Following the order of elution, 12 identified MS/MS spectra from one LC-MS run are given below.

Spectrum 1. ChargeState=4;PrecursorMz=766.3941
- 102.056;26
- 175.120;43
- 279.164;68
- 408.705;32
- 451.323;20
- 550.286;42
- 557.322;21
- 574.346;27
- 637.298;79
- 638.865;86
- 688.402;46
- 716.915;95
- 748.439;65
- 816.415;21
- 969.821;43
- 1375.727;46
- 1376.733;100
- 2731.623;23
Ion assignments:
mz,ion
175.120,y1 +R
557.322,y4 +ERP
279.164,y4++
816.415,y7 +SGD
408.705,y7++
637.298,y12++
574.346,b8++
638.865,b9++ +E
688.402,b10++ +V
716.915,b11++ +G
102.056,imm E
Sequence: [TMTpro]-RVQTASSIEVGVEEPASSDSGDERPR
Posterior probability: 90%
Cleavages seen: 8 of 25
Protein's organism: Mus musculus

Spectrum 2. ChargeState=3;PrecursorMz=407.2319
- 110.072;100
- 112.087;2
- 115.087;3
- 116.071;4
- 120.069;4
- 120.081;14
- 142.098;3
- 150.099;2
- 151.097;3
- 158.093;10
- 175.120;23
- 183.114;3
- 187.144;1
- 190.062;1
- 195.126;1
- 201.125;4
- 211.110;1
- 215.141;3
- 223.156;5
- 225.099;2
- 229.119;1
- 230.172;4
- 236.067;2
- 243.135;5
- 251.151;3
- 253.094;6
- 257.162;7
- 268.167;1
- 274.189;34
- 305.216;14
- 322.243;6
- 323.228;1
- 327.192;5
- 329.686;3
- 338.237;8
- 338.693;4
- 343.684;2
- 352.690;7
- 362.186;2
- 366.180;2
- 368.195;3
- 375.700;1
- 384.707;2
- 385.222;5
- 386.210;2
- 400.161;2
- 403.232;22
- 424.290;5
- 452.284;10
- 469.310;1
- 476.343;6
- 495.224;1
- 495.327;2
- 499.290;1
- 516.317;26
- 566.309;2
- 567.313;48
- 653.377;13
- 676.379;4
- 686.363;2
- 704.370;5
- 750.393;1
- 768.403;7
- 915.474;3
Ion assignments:
mz,ion
175.120,y1 +R
274.189,y2 +V
403.232,y3 +E
516.317,y4 +I
653.377,y5 +H
327.192,y5++
768.403,y6 +D
384.707,y6++
452.284,b1 +[TMTpro]-F
567.313,b2 +D
704.370,b3 +H
352.690,b3++
158.093,y1-NH3
257.162,y2-NH3
385.222,y3-H2O
386.210,y3-NH3
499.290,y4-NH3
750.393,y6-H2O
375.700,y6-H2O++
686.363,b3-H2O
343.684,b3-H2O++
424.290,a1
676.379,a3
201.125,int(EV-CO)
211.110,int(EV-H2O)
215.141,int(IE-CO)
223.156,int(HI-CO)
225.099,int(DH-CO)
229.119,int(EV)
243.135,int(IE)
251.151,int(HI)
253.094,int(DH)
366.180,int(DHI)
495.224,int(DHIE)
110.072,imm H
112.087,imm R-NH3
120.081,imm F
305.216,tag ion
Sequence: [TMTpro]-FDHIEVR
Posterior probability: 99%
Cleavages seen: 6 of 6
Protein's organism: Mus musculus

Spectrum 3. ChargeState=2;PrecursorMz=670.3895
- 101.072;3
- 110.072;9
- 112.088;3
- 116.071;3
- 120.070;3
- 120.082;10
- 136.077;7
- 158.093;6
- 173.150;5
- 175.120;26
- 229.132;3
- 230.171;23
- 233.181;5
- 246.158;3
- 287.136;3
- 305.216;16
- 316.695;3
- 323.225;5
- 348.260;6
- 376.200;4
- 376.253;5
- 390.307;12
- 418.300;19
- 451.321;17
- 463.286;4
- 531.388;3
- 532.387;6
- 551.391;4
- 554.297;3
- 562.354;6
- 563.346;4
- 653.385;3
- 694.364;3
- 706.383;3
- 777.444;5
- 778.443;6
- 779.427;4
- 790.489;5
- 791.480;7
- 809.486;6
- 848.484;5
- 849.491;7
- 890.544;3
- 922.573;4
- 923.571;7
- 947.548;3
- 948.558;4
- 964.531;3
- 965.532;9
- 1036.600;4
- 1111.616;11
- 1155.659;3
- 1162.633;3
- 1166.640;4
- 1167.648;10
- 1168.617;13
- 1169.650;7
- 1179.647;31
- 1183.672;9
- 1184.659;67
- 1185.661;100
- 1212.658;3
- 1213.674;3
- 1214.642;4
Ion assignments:
mz,ion
175.120,y1 +R
246.158,y2 +A
964.531,y9
376.253,b1 +[TMTpro]-A
463.286,b2 +S
562.354,b3 +V
777.444,b5 +SQ
848.484,b6 +A
947.548,b7 +V
158.093,y1-NH3
229.132,y2-NH3
376.200,y3-NH3
348.260,a1
101.072,imm Q
112.088,imm R-NH3
120.082,imm F
305.216,tag ion
Sequence: [TMTpro]-ASVSQAVFAR
Posterior probability: 99%
Cleavages seen: 8 of 9
Protein's organism: Mus musculus

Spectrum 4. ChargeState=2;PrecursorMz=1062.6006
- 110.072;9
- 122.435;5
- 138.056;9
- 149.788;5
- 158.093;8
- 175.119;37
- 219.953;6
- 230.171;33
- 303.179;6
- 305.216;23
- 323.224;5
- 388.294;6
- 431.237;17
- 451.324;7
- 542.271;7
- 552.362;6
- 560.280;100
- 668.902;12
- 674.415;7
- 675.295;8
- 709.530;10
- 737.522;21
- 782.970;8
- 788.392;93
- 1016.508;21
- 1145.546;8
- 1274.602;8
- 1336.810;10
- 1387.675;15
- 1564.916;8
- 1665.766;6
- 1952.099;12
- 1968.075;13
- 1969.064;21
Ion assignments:
mz,ion
175.119,y1 +R
303.179,y2 +Q
431.237,y3 +Q
560.280,y4 +E
788.392,y6 +LD
1016.508,y8 +LD
1145.546,y9 +E
1274.602,y10 +E
1387.675,y11 +L
737.522,b1 +[TMTpro]-K[TMTpro]
1336.810,b6
668.902,b6++
1564.916,b8 +LD
782.970,b8++
158.093,y1-NH3
542.271,y4-H2O
709.530,a1
305.216,tag ion
Sequence: [TMTpro]-K[TMTpro]LEELDLDEQQR
Posterior probability: 99%
Cleavages seen: 9 of 11
Protein's organism: Mus musculus

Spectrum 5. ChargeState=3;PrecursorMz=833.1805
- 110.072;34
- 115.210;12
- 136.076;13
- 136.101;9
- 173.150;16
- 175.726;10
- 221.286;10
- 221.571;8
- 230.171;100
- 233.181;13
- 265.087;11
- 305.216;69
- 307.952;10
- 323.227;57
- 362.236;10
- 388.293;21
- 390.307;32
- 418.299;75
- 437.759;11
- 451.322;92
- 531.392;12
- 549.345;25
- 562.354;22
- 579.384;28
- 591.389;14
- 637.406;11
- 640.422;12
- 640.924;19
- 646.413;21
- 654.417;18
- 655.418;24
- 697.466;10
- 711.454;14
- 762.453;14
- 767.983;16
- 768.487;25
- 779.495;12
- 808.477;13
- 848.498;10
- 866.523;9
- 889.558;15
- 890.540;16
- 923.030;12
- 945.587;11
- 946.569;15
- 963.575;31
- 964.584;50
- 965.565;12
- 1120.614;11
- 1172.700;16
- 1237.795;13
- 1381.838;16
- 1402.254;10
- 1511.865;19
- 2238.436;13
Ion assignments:
mz,ion
451.322,y1 +K[TMTpro]
579.384,y2 +Q
779.495,y4 +SL
866.523,y5 +S
963.575,y6 +P
418.299,b1 +[TMTpro]-I
531.392,b2 +I
646.413,b3 +D
654.417,b6++ +K[TMTpro]TQ
767.983,b8++ +LN
562.354,y2-NH3
762.453,y4-NH3
945.587,y6-H2O
946.569,y6-NH3
1172.700,y8-H2O
390.307,a1
305.216,tag ion
768.487,b8++ iso1
Sequence: [TMTpro]-IIDK[TMTpro]TQLNPSSLQK[TMTpro]
Posterior probability: 99%
Cleavages seen: 9 of 13
Protein's organism: Mus musculus

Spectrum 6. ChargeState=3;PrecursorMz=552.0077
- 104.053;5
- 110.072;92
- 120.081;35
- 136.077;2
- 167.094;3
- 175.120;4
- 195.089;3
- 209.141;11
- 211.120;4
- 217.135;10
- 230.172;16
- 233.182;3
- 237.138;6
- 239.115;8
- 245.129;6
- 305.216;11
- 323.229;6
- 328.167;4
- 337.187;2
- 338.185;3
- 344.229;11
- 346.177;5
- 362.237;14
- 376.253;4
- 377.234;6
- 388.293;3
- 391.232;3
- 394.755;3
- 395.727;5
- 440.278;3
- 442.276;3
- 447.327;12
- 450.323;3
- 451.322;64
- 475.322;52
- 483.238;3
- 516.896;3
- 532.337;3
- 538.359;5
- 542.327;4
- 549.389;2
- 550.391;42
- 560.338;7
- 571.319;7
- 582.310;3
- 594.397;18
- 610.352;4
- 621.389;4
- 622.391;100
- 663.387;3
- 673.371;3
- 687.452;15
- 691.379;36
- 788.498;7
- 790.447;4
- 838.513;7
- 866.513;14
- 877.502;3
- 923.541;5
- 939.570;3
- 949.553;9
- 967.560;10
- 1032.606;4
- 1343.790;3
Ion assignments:
mz,ion
451.322,y1 +K[TMTpro]
550.391,y2 +V
687.452,y3 +H
344.229,y3++
788.498,y4 +T
394.755,y4++
362.237,b1 +[TMTpro]-G
475.322,b2 +L
622.391,b3 +F
866.513,b5 +PF
967.560,b6 +T
949.553,b6-H2O
447.327,a2
594.397,a3
838.513,a5
939.570,a6
209.141,int(HV-CO)
211.120,int(TH-CO)
217.135,int(FP-CO)
237.138,int(HV)
239.115,int(TH)
245.129,int(FP)
328.167,int(PFT-H2O)
338.185,int(THV)
346.177,int(PFT)
483.238,int(PFTH)
582.310,int(PFTHV)
110.072,imm H
120.081,imm F
305.216,tag ion
Sequence: [TMTpro]-GLFPFTHVK[TMTpro]
Posterior probability: 99%
Cleavages seen: 7 of 8
Protein's organism: Mus musculus

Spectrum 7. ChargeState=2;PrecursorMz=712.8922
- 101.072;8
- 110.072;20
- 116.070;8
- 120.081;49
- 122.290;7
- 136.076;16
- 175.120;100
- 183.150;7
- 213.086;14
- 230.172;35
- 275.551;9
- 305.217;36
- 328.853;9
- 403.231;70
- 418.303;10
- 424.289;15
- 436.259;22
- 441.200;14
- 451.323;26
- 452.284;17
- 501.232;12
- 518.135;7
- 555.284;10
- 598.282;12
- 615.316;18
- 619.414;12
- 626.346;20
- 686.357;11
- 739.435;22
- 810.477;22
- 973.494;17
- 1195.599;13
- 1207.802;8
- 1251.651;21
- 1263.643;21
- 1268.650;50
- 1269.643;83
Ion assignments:
mz,ion
175.120,y1 +R
403.231,y3 +LD
615.316,y5 +PD
686.357,y6 +A
973.494,y9 +SSL
452.284,b1 +[TMTpro]-F
626.346,b3 +SS
739.435,b4 +L
810.477,b5 +A
501.232,y4-NH3
598.282,y5-NH3
424.289,a1
213.086,int(PD)
441.200,int(PDLD)
120.081,imm F
305.217,tag ion
Sequence: [TMTpro]-FSSLAPDLDR
Posterior probability: 99%
Cleavages seen: 6 of 9
Protein's organism: Mus musculus

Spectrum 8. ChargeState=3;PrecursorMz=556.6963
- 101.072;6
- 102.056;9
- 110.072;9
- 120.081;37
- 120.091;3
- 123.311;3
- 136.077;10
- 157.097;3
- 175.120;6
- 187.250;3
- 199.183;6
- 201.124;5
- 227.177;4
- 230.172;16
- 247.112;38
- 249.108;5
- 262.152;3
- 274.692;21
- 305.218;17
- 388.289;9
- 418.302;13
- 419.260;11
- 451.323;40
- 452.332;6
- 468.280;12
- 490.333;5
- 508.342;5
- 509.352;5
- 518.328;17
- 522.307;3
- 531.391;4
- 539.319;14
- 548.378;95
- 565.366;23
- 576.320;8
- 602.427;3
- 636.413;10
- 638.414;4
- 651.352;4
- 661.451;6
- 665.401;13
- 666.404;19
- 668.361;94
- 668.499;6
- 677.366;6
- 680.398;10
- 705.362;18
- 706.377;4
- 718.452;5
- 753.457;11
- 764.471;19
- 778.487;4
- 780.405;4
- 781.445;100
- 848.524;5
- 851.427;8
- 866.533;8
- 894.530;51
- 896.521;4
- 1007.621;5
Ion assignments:
mz,ion
451.323,y1 +K[TMTpro]
548.378,y2 +P
274.692,y2++
468.280,b1 +[TMTpro]-Y
539.319,b2 +A
668.361,b3 +E
781.445,b4 +L
894.530,b5 +L
1007.621,b6 +L
866.533,a5
199.183,int(LL-CO)
227.177,int(LL)
102.056,imm E
136.077,imm Y
305.218,tag ion
Sequence: [TMTpro]-YAELLLIPK[TMTpro]
Posterior probability: 99%
Cleavages seen: 8 of 8
Protein's organism: Mus musculus

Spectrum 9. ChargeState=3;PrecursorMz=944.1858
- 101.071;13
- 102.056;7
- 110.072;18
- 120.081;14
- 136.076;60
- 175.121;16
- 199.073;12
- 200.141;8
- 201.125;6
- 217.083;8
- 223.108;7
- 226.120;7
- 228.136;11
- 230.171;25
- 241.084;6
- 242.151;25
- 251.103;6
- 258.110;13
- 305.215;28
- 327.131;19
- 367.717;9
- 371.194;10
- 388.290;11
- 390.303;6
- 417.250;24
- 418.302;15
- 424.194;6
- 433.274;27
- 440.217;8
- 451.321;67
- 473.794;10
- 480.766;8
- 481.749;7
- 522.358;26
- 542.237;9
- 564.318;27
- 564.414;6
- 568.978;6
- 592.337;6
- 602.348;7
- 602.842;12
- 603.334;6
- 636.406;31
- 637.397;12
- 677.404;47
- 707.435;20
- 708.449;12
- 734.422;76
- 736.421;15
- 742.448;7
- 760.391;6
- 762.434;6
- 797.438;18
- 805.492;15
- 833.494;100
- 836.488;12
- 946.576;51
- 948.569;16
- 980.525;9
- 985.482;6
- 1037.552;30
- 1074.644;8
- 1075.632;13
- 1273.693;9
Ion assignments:
mz,ion
451.321,y1 +K[TMTpro]
522.358,y2 +A
636.406,y3 +N
707.435,y4 +A
836.488,y5 +E
980.525,y7 +GS
1037.552,y8 +G
433.274,b1 +[TMTpro]-Q
564.318,b2 +M
677.404,b3 +I
734.422,b4 +G
833.494,b5 +V
946.576,b6 +L
1074.644,b7 +Q
1273.693,b9-NH3
805.492,a5
199.073,int(ES-H2O)
200.141,int(LN-CO)
217.083,int(ES)
223.108,int(SY-CO)
228.136,int(LN)
242.151,int(LQ)
251.103,int(SY)
258.110,int(QE)
371.194,int(LQE)
101.071,imm Q
102.056,imm E
136.076,imm Y
305.215,tag ion
Sequence: [TMTpro]-QMIGVLQESYLNLGGSEANAK[TMTpro]
Posterior probability: 99%
Cleavages seen: 14 of 20
Protein's organism: Mus musculus

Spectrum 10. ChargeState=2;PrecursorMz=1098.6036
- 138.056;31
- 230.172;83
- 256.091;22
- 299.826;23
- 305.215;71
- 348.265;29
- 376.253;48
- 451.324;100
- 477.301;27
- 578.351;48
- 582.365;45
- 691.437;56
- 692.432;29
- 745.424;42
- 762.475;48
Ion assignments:
mz,ion
451.324,y1 +K[TMTpro]
582.365,y2 +M
745.424,y3 +Y
376.253,b1 +[TMTpro]-A
477.301,b2 +T
578.351,b3 +T
691.437,b4 +L
762.475,b5 +A
305.215,tag ion
Sequence: [TMTpro]-ATTLASTLMEQYMK[TMTpro]
Posterior probability: 99%
Cleavages seen: 8 of 13
Protein's organism: Mus musculus

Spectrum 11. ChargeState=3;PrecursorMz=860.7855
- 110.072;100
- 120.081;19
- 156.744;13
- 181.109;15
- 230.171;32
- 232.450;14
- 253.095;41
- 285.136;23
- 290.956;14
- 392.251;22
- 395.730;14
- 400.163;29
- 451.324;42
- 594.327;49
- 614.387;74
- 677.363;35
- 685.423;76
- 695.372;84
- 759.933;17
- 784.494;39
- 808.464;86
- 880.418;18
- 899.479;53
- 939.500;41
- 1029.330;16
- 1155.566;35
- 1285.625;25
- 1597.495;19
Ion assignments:
mz,ion
451.324,y1 +K[TMTpro]
614.387,y2 +Y
685.423,y3 +A
784.494,y4 +V
392.251,b1 +[TMTpro]-S
594.327,b3 +MA
695.372,b4 +T
808.464,b5 +I
939.500,b6 +M
1155.566,b8 +TD
677.363,b4-H2O
253.095,int(HD)
285.136,int(FH)
400.163,int(FHD)
110.072,imm H
120.081,imm F
Sequence: [TMTpro]-SMATIMTDEIFHDVAYK[TMTpro]
Posterior probability: 99%
Cleavages seen: 10 of 16
Protein's organism: Mus musculus

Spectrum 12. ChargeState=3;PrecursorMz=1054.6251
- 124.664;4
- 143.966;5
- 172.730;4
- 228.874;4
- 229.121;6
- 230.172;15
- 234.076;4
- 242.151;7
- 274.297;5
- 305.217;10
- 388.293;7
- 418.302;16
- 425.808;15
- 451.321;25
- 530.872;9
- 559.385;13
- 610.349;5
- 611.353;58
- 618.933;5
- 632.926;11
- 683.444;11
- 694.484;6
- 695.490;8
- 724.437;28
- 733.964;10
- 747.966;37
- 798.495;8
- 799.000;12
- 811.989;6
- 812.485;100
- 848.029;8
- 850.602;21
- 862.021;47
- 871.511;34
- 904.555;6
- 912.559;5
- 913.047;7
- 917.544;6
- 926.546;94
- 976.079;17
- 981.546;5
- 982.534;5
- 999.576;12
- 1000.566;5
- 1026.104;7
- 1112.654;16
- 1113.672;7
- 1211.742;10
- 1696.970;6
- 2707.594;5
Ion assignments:
mz,ion
451.321,y1 +K[TMTpro]
611.353,y2 +C[Carbamidomethyl]
724.437,y3 +I
871.511,y4 +F
999.576,y5 +Q
1112.654,y6 +L
418.302,b1 +[TMTpro]-I
850.602,b2 +K[TMTpro]
425.808,b2++
530.872,b4++ +PL
559.385,b5++ +G
632.926,b6++ +F
683.444,b7++ +T
747.966,b8++ +E
812.485,b9++ +E
862.021,b10++ +V
926.546,b11++ +E
976.079,b12++ +V
982.534,y5-NH3
917.544,b11-H2O++
229.121,int(EV)
242.151,int(LQ)
305.217,tag ion
Sequence: [TMTpro]-IK[TMTpro]PLGFTEEVEVVLQFIC[Carbamidomethyl]K[TMTpro]
Posterior probability: 99%
Cleavages seen: 17 of 18
Protein's organism: Mus musculus

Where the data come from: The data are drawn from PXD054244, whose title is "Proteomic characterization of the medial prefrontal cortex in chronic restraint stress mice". Derived from Mus musculus. Sample details: material: medial prefrontal cortex. The digesting enzyme was trypsin. Run on Orbitrap Fusion Lumos.